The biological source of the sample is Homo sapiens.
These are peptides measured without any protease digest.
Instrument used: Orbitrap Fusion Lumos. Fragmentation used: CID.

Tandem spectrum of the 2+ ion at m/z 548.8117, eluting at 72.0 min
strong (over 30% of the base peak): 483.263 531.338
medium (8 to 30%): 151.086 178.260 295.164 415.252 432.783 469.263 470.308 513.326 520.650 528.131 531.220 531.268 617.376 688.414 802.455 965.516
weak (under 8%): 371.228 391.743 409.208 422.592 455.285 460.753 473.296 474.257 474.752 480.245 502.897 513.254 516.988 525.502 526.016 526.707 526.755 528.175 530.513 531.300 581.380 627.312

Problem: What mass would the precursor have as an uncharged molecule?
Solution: 1095.609 Da, i.e. (m/z − 1.00728) × 2.

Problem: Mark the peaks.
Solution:
- 295.164: y2
- 409.208: y3
- 480.245: y4
- 627.312: y5
- 470.308: b4
- 617.376: b5
- 688.414: b6
- 802.455: b7
- 965.516: b8
- 483.263: b8^2
- 474.257: b8-H2O^2
- 474.752: b8-NH3^2

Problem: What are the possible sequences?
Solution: RSIIFANYI (confidence 99%)